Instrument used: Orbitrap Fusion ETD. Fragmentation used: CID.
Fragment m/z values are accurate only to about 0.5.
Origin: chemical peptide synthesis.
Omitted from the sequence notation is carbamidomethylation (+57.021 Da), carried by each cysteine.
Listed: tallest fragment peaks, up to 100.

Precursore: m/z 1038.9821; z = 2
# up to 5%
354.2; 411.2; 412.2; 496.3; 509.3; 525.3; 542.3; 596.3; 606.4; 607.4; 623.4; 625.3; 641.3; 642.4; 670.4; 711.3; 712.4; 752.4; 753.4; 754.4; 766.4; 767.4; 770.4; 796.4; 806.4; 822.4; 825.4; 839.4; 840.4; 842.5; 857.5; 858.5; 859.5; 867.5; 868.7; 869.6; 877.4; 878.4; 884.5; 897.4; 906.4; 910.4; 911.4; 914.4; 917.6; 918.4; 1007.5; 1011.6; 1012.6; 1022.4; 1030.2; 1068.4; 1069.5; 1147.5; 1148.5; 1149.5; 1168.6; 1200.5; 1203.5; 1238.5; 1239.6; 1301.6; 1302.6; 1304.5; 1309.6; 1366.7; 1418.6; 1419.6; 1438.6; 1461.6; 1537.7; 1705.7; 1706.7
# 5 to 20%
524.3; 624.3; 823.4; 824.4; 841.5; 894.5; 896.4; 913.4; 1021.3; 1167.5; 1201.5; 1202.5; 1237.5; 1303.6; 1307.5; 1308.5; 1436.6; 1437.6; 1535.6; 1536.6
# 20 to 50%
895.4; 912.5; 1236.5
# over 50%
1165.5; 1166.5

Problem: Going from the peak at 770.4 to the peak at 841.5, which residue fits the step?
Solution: The residue matching the gap of 71.1 is alanine (A), residue mass 71.0.

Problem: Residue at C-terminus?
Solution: Lysine (K)

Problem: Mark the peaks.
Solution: [(411.2, "b4-H2O"), (524.3, "b5-H2O"), (623.4, "b6-H2O"), (641.3, "b6"), (642.4, "b6 M+1"), (711.3, "y6"), (712.4, "y6 M+1"), (752.4, "b7-H2O"), (770.4, "b7"), (823.4, "b8-H2O"), (824.4, "b8-NH3"), (825.4, "b8-NH3 M+1"), (839.4, "y7"), (840.4, "y7 M+1"), (841.5, "b8"), (842.5, "b8 M+1"), (894.5, "b9-H2O"), (895.4, "b9-NH3"), (896.4, "b9-NH3 M+1"), (910.4, "y8"), (911.4, "y8 M+1"), (912.5, "b9"), (913.4, "b9 M+1"), (917.6, "y18++"), (1011.6, "y9"), (1012.6, "y9 M+1"), (1068.4, "y10"), (1069.5, "y10 M+1"), (1147.5, "y11-H2O"), (1165.5, "y11"), (1166.5, "y11 M+1"), (1236.5, "y12"), (1237.5, "y12 M+1"), (1307.5, "y13"), (1308.5, "y13 M+1"), (1436.6, "y14"), (1437.6, "y14 M+1"), (1535.6, "y15"), (1536.6, "y15 M+1")]

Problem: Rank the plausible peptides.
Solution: ENQGLVEAAPGTAQSDTTCK
Conf.: 0.99

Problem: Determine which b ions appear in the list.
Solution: b6, b7, b8 and b9.

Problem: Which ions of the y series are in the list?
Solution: y6, y7, y8, y9, y10, y11, y12, y13, y14, y15 and y18.

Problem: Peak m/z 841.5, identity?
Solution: The ion at m/z 841.5 is b8, corresponding to the first 8 residues (ENQGLVEA), charge 1+.